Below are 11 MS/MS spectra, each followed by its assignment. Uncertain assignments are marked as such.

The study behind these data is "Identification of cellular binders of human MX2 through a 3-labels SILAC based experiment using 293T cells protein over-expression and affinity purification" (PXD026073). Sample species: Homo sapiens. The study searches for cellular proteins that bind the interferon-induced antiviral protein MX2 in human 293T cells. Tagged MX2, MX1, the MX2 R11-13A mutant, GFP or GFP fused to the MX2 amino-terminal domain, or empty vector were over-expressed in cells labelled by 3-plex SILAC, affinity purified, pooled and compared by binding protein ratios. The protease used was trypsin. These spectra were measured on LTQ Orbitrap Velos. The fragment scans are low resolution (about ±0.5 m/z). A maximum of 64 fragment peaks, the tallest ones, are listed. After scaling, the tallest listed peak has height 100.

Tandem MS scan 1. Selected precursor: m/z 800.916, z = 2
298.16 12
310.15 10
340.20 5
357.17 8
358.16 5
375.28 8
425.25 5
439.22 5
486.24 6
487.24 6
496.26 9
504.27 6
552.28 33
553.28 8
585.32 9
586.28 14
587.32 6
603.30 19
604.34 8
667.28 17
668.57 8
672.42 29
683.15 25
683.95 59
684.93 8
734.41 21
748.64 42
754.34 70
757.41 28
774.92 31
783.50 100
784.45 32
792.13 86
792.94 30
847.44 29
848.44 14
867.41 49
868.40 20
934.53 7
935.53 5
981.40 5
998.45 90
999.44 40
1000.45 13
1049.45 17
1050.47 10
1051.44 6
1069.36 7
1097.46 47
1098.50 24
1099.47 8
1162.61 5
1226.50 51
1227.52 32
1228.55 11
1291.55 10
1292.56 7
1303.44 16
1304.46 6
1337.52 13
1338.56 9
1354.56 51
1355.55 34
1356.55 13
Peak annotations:
| m/z | ion |
|---|---|
| 310.15 | y2 |
| 439.22 | y3 |
| 552.28 | y4 |
| 667.28 | y5 |
| 754.34 | y6 |
| 867.41 | y7 |
| 998.45 | y8 |
| 1097.46 | y9 |
| 1226.50 | y10 |
| 1354.56 | y11 |
| 375.28 | b3 |
| 504.27 | b4 |
| 603.30 | b5 |
| 734.41 | b6 |
| 847.44 | b7 |
| 934.53 | b8 |
| 1049.45 | b9 |
| 1162.61 | b10 |
| 1291.55 | b11 |
| 425.25 | y7-H2O++ |
| 981.40 | y8-NH3 |
| 1337.52 | y11-NH3 |
| 357.17 | b3-H2O |
| 486.24 | b4-H2O |
| 585.32 | b5-H2O |
| 586.28 | b5-NH3 |
| 792.13 | p-H2O++ |
| 553.28 | y4 M+1 |
| 587.32 | b5-NH3 M+1 |
| 604.34 | b5 M+1 |
| 848.44 | b7 M+1 |
| 868.40 | y7 M+1 |
| 935.53 | b8 M+1 |
| 999.44 | y8 M+1 |
| 1050.47 | b9 M+1 |
| 1098.50 | y9 M+1 |
| 1227.52 | y10 M+1 |
| 1292.56 | b11 M+1 |
| 1338.56 | y11-NH3 M+1 |
| 1355.55 | y11 M+1 |
Best candidate: NK(+4)QEVMISDLEER(+6)
Certainty: near certain, 99%

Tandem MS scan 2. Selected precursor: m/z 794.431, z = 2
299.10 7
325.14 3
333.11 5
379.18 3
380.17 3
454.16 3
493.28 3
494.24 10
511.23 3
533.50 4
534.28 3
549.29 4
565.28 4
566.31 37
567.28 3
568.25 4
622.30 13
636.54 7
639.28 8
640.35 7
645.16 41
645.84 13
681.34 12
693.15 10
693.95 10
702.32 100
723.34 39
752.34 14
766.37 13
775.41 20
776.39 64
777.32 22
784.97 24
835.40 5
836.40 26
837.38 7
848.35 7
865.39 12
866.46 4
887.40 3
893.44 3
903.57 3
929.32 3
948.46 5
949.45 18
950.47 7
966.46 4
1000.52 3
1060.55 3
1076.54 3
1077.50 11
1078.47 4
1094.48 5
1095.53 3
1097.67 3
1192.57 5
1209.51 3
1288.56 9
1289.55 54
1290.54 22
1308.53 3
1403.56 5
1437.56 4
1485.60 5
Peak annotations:
| m/z | ion |
|---|---|
| 494.24 | y4 |
| 622.30 | y5 |
| 723.34 | y6 |
| 836.40 | y7 |
| 1289.55 | y11 |
| 645.16 | y11++ |
| 702.32 | y12++ |
| 299.10 | b3 |
| 511.23 | b5 |
| 639.28 | b6 |
| 752.34 | b7 |
| 865.39 | b8 |
| 966.46 | b9 |
| 1094.48 | b10 |
| 1209.51 | b11 |
| 1308.53 | b12 |
| 1437.56 | b13 |
| 1060.55 | y9-NH3 |
| 493.28 | b5-H2O |
| 848.35 | b8-NH3 |
| 948.46 | b9-H2O |
| 1076.54 | b10-H2O |
| 949.45 | y8 or b9-NH3 |
| 1077.50 | y9 or b10-NH3 |
| 866.46 | b8 M+1 |
| 1095.53 | b10 M+1 |
| 1290.54 | y11 M+1 |
Best candidate: IANPDQLLTQDVEK(+4)
Certainty: near certain, 99%

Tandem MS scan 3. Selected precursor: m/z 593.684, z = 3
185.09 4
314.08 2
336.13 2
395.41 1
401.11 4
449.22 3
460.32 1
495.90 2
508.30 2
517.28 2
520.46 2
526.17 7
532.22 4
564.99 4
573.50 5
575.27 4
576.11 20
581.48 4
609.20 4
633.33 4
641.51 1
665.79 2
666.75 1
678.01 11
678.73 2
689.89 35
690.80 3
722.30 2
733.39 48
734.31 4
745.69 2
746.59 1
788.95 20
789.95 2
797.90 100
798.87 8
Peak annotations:
| m/z | ion |
|---|---|
| 336.13 | y4 |
| 449.22 | y5 |
| 633.33 | y7 |
| 689.89 | y13++ |
| 733.39 | y14++ |
| 797.90 | y15++ |
| 185.09 | b2 |
| 314.08 | b3 |
| 401.11 | b4 |
| 517.28 | b9++ |
| 665.79 | b12++ |
| 722.30 | b13++ |
| 788.95 | y15-H2O++ |
Best candidate: ALESPER(+6)PFLAILGGAK(+4)
Certainty: near certain, 99%

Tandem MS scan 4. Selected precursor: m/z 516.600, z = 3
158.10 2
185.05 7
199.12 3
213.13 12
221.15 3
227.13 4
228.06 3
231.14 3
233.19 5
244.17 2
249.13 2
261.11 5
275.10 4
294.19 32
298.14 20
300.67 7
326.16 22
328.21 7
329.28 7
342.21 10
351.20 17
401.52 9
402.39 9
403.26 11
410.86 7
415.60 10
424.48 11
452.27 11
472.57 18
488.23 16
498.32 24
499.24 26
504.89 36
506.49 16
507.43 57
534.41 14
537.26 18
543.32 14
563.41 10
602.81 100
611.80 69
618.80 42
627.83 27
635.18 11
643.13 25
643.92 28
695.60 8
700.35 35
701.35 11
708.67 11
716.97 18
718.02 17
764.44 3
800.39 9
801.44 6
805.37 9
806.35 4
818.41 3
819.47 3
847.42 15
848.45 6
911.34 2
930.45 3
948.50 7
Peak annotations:
| m/z | ion |
|---|---|
| 294.19 | y2 |
| 537.26 | y4 |
| 700.35 | y5 |
| 847.42 | y6 |
| 424.48 | y6++ |
| 948.50 | y7 |
| 543.32 | y8++ |
| 300.67 | b4++ |
| 506.49 | b7++ |
| 563.41 | b8++ |
| 627.83 | b9++ |
| 930.45 | y7-H2O |
| 534.41 | y8-H2O++ |
| 618.80 | b9-H2O++ |
Best candidate: IWYHTFYNELR(+6)
Certainty: very likely, 90%

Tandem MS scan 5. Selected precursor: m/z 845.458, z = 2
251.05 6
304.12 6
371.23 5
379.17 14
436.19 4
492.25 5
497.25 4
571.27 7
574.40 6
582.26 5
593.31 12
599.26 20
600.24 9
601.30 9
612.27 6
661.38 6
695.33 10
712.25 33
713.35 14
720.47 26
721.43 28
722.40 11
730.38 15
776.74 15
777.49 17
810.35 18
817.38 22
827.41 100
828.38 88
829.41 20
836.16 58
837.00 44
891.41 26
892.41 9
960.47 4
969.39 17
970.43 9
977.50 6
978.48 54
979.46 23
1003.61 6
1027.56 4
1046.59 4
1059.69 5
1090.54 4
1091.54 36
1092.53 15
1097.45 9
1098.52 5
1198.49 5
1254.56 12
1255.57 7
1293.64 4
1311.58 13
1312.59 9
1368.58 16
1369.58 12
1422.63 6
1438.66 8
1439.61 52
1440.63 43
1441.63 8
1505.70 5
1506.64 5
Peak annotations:
| m/z | ion |
|---|---|
| 379.17 | y3 |
| 492.25 | y4 |
| 593.31 | y5 |
| 721.43 | y6 |
| 891.41 | y8 |
| 978.48 | y9 |
| 1091.54 | y10 |
| 1254.56 | y11 |
| 1439.61 | y13 |
| 720.47 | y13++ |
| 776.74 | y14++ |
| 251.05 | b2 |
| 436.19 | b4 |
| 599.26 | b5 |
| 712.25 | b6 |
| 969.39 | b9 |
| 1097.45 | b10 |
| 1198.49 | b11 |
| 1311.58 | b12 |
| 1505.70 | b14 |
| 817.38 | y7-NH3 |
| 960.47 | y9-H2O |
| 1422.63 | y13-NH3 |
| 582.26 | b5-NH3 |
| 695.33 | b6-NH3 |
| 1293.64 | b12-H2O |
| 571.27 | a5 |
| 1368.58 | y12 or b13 |
| 836.16 | p-H2O++ |
| 600.24 | b5 M+1 |
| 713.35 | b6 M+1 |
| 722.40 | y6 M+1 |
| 892.41 | y8 M+1 |
| 970.43 | b9 M+1 |
| 979.46 | y9 M+1 |
| 1092.53 | y10 M+1 |
| 1098.52 | b10 M+1 |
| 1255.57 | y11 M+1 |
| 1312.59 | b12 M+1 |
| 1440.63 | y13 M+1 |
| 1506.64 | b14 M+1 |
Best candidate: HIANYISGIQTIGHR(+10)
Certainty: near certain, 99%

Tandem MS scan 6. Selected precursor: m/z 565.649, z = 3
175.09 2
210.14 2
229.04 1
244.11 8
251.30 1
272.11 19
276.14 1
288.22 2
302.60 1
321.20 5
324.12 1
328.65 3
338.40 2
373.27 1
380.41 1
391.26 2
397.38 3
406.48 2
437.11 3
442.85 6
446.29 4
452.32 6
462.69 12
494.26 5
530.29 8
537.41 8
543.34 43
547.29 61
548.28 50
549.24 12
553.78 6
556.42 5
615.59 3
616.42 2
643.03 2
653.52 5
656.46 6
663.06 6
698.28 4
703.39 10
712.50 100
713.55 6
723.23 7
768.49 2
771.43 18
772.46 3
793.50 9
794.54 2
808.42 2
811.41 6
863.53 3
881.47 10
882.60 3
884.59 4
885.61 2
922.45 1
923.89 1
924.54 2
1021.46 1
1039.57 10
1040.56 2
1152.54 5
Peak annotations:
| m/z | ion |
|---|---|
| 175.09 | y1 |
| 276.14 | y2 |
| 446.29 | y4 |
| 543.34 | y5 |
| 656.46 | y6 |
| 771.43 | y7 |
| 884.59 | y8 |
| 442.85 | y8++ |
| 712.50 | y13++ |
| 272.11 | b2 |
| 698.28 | b6 |
| 811.41 | b7 |
| 924.54 | b8 |
| 462.69 | b8++ |
| 1039.57 | b9 |
| 1152.54 | b10 |
| 703.39 | y13-H2O++ |
| 793.50 | b7-H2O |
| 397.38 | b7-H2O++ |
| 244.11 | a2 |
| 772.46 | y7 M+1 |
| 794.54 | b7-H2O M+1 |
| 885.61 | y8 M+1 |
| 1040.56 | b9 M+1 |
Best candidate: D(cam)VPDLTLIDLPGITR
Certainty: toss-up, 40%
Could also be: (cam)-DVPDLTLIDLPGITR [long shot, 20%]; DVPD(cam)LTLIDLPGITR [long shot, 5%]
The peaks do not settle the modification site.

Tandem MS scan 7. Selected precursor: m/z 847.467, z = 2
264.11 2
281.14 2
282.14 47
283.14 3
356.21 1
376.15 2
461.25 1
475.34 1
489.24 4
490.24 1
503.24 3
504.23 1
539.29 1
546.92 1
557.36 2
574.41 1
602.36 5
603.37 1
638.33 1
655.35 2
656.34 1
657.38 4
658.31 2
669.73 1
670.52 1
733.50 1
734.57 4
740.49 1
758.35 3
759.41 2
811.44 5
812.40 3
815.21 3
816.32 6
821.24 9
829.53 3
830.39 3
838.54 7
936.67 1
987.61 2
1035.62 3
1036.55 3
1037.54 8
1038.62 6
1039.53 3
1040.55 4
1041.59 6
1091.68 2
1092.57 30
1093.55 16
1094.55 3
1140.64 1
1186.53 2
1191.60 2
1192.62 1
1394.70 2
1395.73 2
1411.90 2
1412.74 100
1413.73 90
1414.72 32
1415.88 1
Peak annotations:
| m/z | ion |
|---|---|
| 282.14 | y2 |
| 657.38 | y5 |
| 758.35 | y6 |
| 1092.57 | y9 |
| 734.57 | y12++ |
| 503.24 | b4 |
| 602.36 | b5 |
| 1037.54 | b9 |
| 1412.74 | b12 |
| 264.11 | y2-H2O |
| 489.24 | y8-H2O++ |
| 838.54 | p-H2O++ |
| 504.23 | b4 M+1 |
| 603.37 | b5 M+1 |
| 658.31 | y5 M+1 |
| 759.41 | y6 M+1 |
| 1038.62 | b9 M+1 |
| 1093.55 | y9 M+1 |
| 1413.73 | b12 M+1 |
Best candidate: IIEFVPTK(+8)TPYDPR(+10)
Certainty: near certain, 99%

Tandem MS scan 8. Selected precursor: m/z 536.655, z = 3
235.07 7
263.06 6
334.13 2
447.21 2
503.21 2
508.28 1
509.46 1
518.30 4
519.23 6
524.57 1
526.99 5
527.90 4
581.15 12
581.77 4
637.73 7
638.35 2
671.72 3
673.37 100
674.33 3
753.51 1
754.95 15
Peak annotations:
| m/z | ion |
|---|---|
| 581.15 | y10++ |
| 637.73 | y11++ |
| 754.95 | y13++ |
| 263.06 | b2 |
| 334.13 | b3 |
| 447.21 | b4 |
| 235.07 | a2 |
| 673.37 | b6 or y12++ |
Best candidate: VYALPEDLVEVK(+4)PK(+4)
Certainty: very likely, 85%

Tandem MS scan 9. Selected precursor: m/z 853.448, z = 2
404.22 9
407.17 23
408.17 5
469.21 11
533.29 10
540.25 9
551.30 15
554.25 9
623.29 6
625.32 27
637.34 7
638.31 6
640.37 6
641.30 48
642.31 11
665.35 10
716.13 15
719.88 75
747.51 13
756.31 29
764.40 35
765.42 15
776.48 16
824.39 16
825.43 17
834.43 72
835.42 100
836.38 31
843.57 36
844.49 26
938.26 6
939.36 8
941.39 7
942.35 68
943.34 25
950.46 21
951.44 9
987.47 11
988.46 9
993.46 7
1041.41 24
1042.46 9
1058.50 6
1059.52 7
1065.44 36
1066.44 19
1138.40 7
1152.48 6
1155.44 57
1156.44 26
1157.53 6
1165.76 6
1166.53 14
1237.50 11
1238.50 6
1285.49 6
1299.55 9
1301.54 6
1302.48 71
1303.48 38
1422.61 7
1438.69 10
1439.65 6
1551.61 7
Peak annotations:
| m/z | ion |
|---|---|
| 469.21 | y4 |
| 540.25 | y5 |
| 641.30 | y6 |
| 756.31 | y7 |
| 942.35 | y8 |
| 1041.41 | y9 |
| 1155.44 | y10 |
| 1302.48 | y11 |
| 1438.69 | y12 |
| 719.88 | y12++ |
| 404.22 | b4 |
| 551.30 | b5 |
| 665.35 | b6 |
| 764.40 | b7 |
| 950.46 | b8 |
| 1065.44 | b9 |
| 1166.53 | b10 |
| 1237.50 | b11 |
| 1422.61 | b13 |
| 1551.61 | b14 |
| 623.29 | y6-H2O |
| 1138.40 | y10-NH3 |
| 1285.49 | y11-NH3 |
| 533.29 | b5-H2O |
| 637.34 | a6 |
| 776.48 | y13++ or b14++ |
| 642.31 | y6 M+1 |
| 765.42 | b7 M+1 |
| 943.34 | y8 M+1 |
| 951.44 | b8 M+1 |
| 1042.46 | y9 M+1 |
| 1066.44 | b9 M+1 |
| 1156.44 | y10 M+1 |
| 1238.50 | b11 M+1 |
| 1303.48 | y11 M+1 |
| 1439.65 | y12 M+1 |
Best candidate: GPIK(+8)FNVWDTAGQEK(+8)
Certainty: near certain, 99%

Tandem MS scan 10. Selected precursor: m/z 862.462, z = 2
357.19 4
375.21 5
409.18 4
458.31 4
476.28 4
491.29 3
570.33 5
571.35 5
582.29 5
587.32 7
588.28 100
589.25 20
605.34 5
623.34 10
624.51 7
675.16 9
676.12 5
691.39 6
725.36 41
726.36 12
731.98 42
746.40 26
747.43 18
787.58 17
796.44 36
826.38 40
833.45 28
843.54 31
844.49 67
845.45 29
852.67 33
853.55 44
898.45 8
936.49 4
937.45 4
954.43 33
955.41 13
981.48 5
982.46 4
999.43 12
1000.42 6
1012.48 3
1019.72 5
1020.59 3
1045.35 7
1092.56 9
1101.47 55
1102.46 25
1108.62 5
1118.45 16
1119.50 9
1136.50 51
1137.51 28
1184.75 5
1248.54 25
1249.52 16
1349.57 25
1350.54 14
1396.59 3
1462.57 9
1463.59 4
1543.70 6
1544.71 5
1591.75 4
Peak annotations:
| m/z | ion |
|---|---|
| 491.29 | y3 |
| 588.28 | y4 |
| 725.36 | y5 |
| 826.38 | y6 |
| 954.43 | y7 |
| 1101.47 | y8 |
| 1248.54 | y9 |
| 1349.57 | y10 |
| 675.16 | y10++ |
| 1462.57 | y11 |
| 731.98 | y11++ |
| 1591.75 | y12 |
| 796.44 | y12++ |
| 375.21 | b3 |
| 476.28 | b4 |
| 623.34 | b5 |
| 898.45 | b7 |
| 999.43 | b8 |
| 1136.50 | b9 |
| 1396.59 | b11 |
| 1543.70 | b12 |
| 570.33 | y4-H2O |
| 936.49 | y7-H2O |
| 937.45 | y7-NH3 |
| 787.58 | y12-H2O++ |
| 357.19 | b3-H2O |
| 458.31 | b4-H2O |
| 605.34 | b5-H2O |
| 981.48 | b8-H2O |
| 1118.45 | b9-H2O |
| 1108.62 | a9 |
| 853.55 | p-H2O++ |
| 589.25 | y4 M+1 |
| 726.36 | y5 M+1 |
| 955.41 | y7 M+1 |
| 1000.42 | b8 M+1 |
| 1102.46 | y8 M+1 |
| 1137.51 | b9 M+1 |
| 1249.52 | y9 M+1 |
| 1350.54 | y10 M+1 |
| 1463.59 | y11 M+1 |
| 1544.71 | b12 M+1 |
Best candidate: K(+4)EITFFQTHPYFR(+6)
Certainty: near certain, 99%

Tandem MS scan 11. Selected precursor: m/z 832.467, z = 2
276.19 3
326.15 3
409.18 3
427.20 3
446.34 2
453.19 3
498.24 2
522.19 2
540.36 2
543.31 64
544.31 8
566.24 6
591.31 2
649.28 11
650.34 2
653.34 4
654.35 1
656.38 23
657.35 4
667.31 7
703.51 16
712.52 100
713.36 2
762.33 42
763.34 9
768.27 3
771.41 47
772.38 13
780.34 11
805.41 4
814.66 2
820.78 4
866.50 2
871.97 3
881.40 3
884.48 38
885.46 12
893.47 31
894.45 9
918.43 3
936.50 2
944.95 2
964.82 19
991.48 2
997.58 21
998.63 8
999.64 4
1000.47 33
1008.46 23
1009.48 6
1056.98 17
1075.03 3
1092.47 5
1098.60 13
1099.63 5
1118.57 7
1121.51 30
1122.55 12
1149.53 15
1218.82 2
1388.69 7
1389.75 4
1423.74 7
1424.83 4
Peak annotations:
| m/z | ion |
|---|---|
| 276.19 | y2 |
| 543.31 | y5 |
| 656.38 | y6 |
| 771.41 | y7 |
| 884.48 | y8 |
| 997.58 | y9 |
| 1098.60 | y10 |
| 1423.74 | y13 |
| 712.52 | y13++ |
| 453.19 | b4 |
| 566.24 | b5 |
| 667.31 | b6 |
| 780.34 | b7 |
| 893.47 | b8 |
| 1008.46 | b9 |
| 1121.51 | b10 |
| 1388.69 | b13 |
| 866.50 | y8-H2O |
| 703.51 | y13-H2O++ |
| 649.28 | b6-H2O |
| 762.33 | b7-H2O or y14++ |
| 544.31 | y5 M+1 |
| 650.34 | b6-H2O M+1 |
| 657.35 | y6 M+1 |
| 772.38 | y7 M+1 |
| 885.46 | y8 M+1 |
| 894.45 | b8 M+1 |
| 998.63 | y9 M+1 |
| 1009.48 | b9 M+1 |
| 1099.63 | y10 M+1 |
| 1122.55 | b10 M+1 |
| 1389.75 | b13 M+1 |
| 1424.83 | y13 M+1 |
Best candidate: (+26)-DVPDLTLIDLPGITR
Certainty: likely, 80%